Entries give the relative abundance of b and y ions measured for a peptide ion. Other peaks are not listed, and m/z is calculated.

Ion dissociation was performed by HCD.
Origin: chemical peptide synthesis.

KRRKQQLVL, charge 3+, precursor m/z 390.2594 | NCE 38
#1 peak_mz = 132.102; relInt = 59; label = y1+
#2 peak_mz = 221.156; relInt = 4; label = b3++
#3 peak_mz = 231.170; relInt = 5; label = y2+
#4 peak_mz = 285.203; relInt = 8; label = b2+
#5 peak_mz = 349.233; relInt = 40; label = b5++
#6 peak_mz = 413.262; relInt = 100; label = b6++
#7 peak_mz = 441.304; relInt = 7; label = b3+
#8 peak_mz = 469.804; relInt = 42; label = b7++
#9 peak_mz = 519.338; relInt = 11; label = b8++
#10 peak_mz = 697.458; relInt = 4; label = b5+
#11 peak_mz = 825.517; relInt = 11; label = b6+
#12 peak_mz = 938.601; relInt = 3; label = b7+

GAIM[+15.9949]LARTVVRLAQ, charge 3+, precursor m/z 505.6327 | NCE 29
#1 peak_mz = 129.066; relInt = 7; label = b2+
#2 peak_mz = 147.076; relInt = 4; label = y1+
#3 peak_mz = 218.114; relInt = 1; label = y2+
#4 peak_mz = 242.150; relInt = 9; label = b3+
#5 peak_mz = 331.198; relInt = 1; label = y3+
#6 peak_mz = 365.207; relInt = 4; label = b7++
#7 peak_mz = 389.185; relInt = 5; label = b4+
#8 peak_mz = 415.731; relInt = 2; label = b8++
#9 peak_mz = 471.796; relInt = 5; label = y8++
#10 peak_mz = 487.299; relInt = 2; label = y4+
#11 peak_mz = 502.269; relInt = 1; label = b5+
#12 peak_mz = 507.314; relInt = 21; label = y9++
#13 peak_mz = 563.856; relInt = 48; label = y10++
#14 peak_mz = 586.367; relInt = 26; label = y5+
#15 peak_mz = 592.850; relInt = 1; label = b11++
#16 peak_mz = 637.374; relInt = 100; label = y11++
#17 peak_mz = 649.392; relInt = 1; label = b12++
#18 peak_mz = 684.911; relInt = 4; label = b13++
#19 peak_mz = 693.916; relInt = 43; label = y12++
#20 peak_mz = 729.408; relInt = 2; label = b7+
#21 peak_mz = 786.483; relInt = 3; label = y7+
#22 peak_mz = 830.455; relInt = 3; label = b8+
#23 peak_mz = 929.524; relInt = 1; label = b9+

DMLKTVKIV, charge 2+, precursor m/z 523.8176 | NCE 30
#1 peak_mz = 118.086; relInt = 13; label = y1+
#2 peak_mz = 231.170; relInt = 54; label = y2+
#3 peak_mz = 247.075; relInt = 56; label = b2+
#4 peak_mz = 344.242; relInt = 6; label = y6++
#5 peak_mz = 359.265; relInt = 16; label = y3+
#6 peak_mz = 360.159; relInt = 17; label = b3+
#7 peak_mz = 400.784; relInt = 16; label = y7++
#8 peak_mz = 408.736; relInt = 10; label = b7++
#9 peak_mz = 458.334; relInt = 5; label = y4+
#10 peak_mz = 465.278; relInt = 100; label = b8++
#11 peak_mz = 466.304; relInt = 17; label = y8++
#12 peak_mz = 488.254; relInt = 9; label = b4+
#13 peak_mz = 559.381; relInt = 18; label = y5+
#14 peak_mz = 589.301; relInt = 16; label = b5+
#15 peak_mz = 687.476; relInt = 30; label = y6+
#16 peak_mz = 688.370; relInt = 38; label = b6+
#17 peak_mz = 800.560; relInt = 17; label = y7+
#18 peak_mz = 816.465; relInt = 44; label = b7+
#19 peak_mz = 929.549; relInt = 8; label = b8+

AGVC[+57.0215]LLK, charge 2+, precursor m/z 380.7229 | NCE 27
#1 peak_mz = 129.066; relInt = 22; label = b2+
#2 peak_mz = 147.113; relInt = 42; label = y1+
#3 peak_mz = 228.134; relInt = 7; label = b3+
#4 peak_mz = 260.197; relInt = 20; label = y2+
#5 peak_mz = 316.694; relInt = 17; label = y5++
#6 peak_mz = 373.281; relInt = 14; label = y3+
#7 peak_mz = 533.312; relInt = 92; label = y4+
#8 peak_mz = 632.380; relInt = 42; label = y5+
#9 peak_mz = 689.401; relInt = 100; label = y6+

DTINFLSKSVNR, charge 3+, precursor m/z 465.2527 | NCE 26
#1 peak_mz = 175.119; relInt = 2; label = y1+
#2 peak_mz = 217.082; relInt = 18; label = b2+
#3 peak_mz = 289.162; relInt = 3; label = y2+
#4 peak_mz = 302.182; relInt = 2; label = y5++
#5 peak_mz = 330.166; relInt = 1; label = b3+
#6 peak_mz = 345.698; relInt = 6; label = y6++
#7 peak_mz = 388.230; relInt = 3; label = y3+
#8 peak_mz = 402.240; relInt = 9; label = y7++
#9 peak_mz = 475.262; relInt = 17; label = y4+
#10 peak_mz = 475.775; relInt = 23; label = y8++
#11 peak_mz = 532.796; relInt = 84; label = y9++
#12 peak_mz = 589.338; relInt = 100; label = y10++
#13 peak_mz = 591.277; relInt = 1; label = b5+
#14 peak_mz = 603.357; relInt = 6; label = y5+
#15 peak_mz = 639.862; relInt = 5; label = y11++
#16 peak_mz = 690.389; relInt = 21; label = y6+
#17 peak_mz = 704.361; relInt = 1; label = b6+
#18 peak_mz = 803.473; relInt = 11; label = y7+
#19 peak_mz = 950.542; relInt = 4; label = y8+
#20 peak_mz = 1064.585; relInt = 1; label = y9+

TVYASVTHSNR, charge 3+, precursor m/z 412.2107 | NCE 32
#1 peak_mz = 175.119; relInt = 44; label = y1+
#2 peak_mz = 201.123; relInt = 49; label = b2+
#3 peak_mz = 257.130; relInt = 19; label = y4++
#4 peak_mz = 307.654; relInt = 33; label = y5++
#5 peak_mz = 357.188; relInt = 11; label = y6++
#6 peak_mz = 376.194; relInt = 44; label = y3+
#7 peak_mz = 400.704; relInt = 49; label = y7++
#8 peak_mz = 436.223; relInt = 51; label = y8++
#9 peak_mz = 513.253; relInt = 63; label = y4+
#10 peak_mz = 517.754; relInt = 41; label = y9++
#11 peak_mz = 614.300; relInt = 100; label = y5+
#12 peak_mz = 713.369; relInt = 28; label = y6+
#13 peak_mz = 800.401; relInt = 78; label = y7+
#14 peak_mz = 871.438; relInt = 34; label = y8+

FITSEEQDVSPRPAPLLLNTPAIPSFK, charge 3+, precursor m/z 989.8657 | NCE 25
#1 peak_mz = 147.113; relInt = 4; label = y1+
#2 peak_mz = 261.160; relInt = 79; label = b2+
#3 peak_mz = 294.181; relInt = 6; label = y2+
#4 peak_mz = 362.207; relInt = 35; label = b3+
#5 peak_mz = 380.224; relInt = 5; label = y7++
#6 peak_mz = 449.239; relInt = 3; label = b4+
#7 peak_mz = 478.266; relInt = 100; label = y4+
#8 peak_mz = 578.282; relInt = 13; label = b5+
#9 peak_mz = 591.350; relInt = 5; label = y5+
#10 peak_mz = 600.853; relInt = 2; label = y11++
#11 peak_mz = 705.921; relInt = 8; label = y13++
#12 peak_mz = 707.325; relInt = 13; label = b6+
#13 peak_mz = 759.440; relInt = 50; label = y7+
#14 peak_mz = 789.966; relInt = 2; label = y15++
#15 peak_mz = 835.383; relInt = 11; label = b7+
#16 peak_mz = 860.488; relInt = 15; label = y8+
#17 peak_mz = 884.449; relInt = 6; label = b16++
#18 peak_mz = 916.543; relInt = 43; label = y17++
#19 peak_mz = 940.991; relInt = 9; label = b17++
#20 peak_mz = 950.410; relInt = 15; label = b8+
#21 peak_mz = 960.059; relInt = 74; label = y18++
#22 peak_mz = 974.531; relInt = 34; label = y9+
#23 peak_mz = 997.533; relInt = 4; label = b18++
#24 peak_mz = 1009.594; relInt = 24; label = y19++
#25 peak_mz = 1049.479; relInt = 17; label = b9+
#26 peak_mz = 1067.107; relInt = 22; label = y20++
#27 peak_mz = 1087.615; relInt = 19; label = y10+
#28 peak_mz = 1105.079; relInt = 5; label = b20++
#29 peak_mz = 1131.136; relInt = 22; label = y21++
#30 peak_mz = 1136.511; relInt = 9; label = b10+
#31 peak_mz = 1195.658; relInt = 21; label = y22++
#32 peak_mz = 1200.699; relInt = 5; label = y11+
#33 peak_mz = 1245.666; relInt = 3; label = b23++
#34 peak_mz = 1260.179; relInt = 10; label = y23++
#35 peak_mz = 1303.695; relInt = 18; label = y24++
#36 peak_mz = 1354.219; relInt = 32; label = y25++
#37 peak_mz = 1389.664; relInt = 4; label = b12+
#38 peak_mz = 1411.242; relInt = 3; label = b26++